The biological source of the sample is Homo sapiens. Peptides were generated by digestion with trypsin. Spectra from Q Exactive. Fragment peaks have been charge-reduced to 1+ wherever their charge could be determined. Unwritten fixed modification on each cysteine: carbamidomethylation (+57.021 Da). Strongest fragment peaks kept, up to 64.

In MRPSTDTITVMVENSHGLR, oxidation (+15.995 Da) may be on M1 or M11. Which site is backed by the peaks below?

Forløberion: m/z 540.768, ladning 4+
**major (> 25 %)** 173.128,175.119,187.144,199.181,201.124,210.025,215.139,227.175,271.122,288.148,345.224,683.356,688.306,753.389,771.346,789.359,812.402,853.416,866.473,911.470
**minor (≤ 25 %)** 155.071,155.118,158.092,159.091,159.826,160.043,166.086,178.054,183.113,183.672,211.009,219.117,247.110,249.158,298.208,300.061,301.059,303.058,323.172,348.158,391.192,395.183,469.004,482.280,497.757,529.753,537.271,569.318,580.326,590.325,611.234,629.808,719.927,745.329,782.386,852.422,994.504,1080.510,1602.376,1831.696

b2 at 288.148, b6 at 688.306 and b7 at 789.359 can be explained by M11 but not by M1. Site: M11. Peptide: MRPSTDTITVM(+15.99)VENSHGLR.

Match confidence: very high, 99%
Interpreted peaks:
b6: 688.306
b7: 789.359
y7: 812.402
y8: 911.470
y6: 683.356
y1: 175.119
b2: 288.148
b7-H2O: 771.346
b2-NH3: 271.122
y3: 345.224
TVM(+15.99) internal: 348.158
y9++: 529.753
y5: 569.318
y9-CH4SO: 994.504
y9-CH4SO++: 497.757
y11++: 629.808
y4: 482.280
b7++: 395.183
y1-NH3: 158.092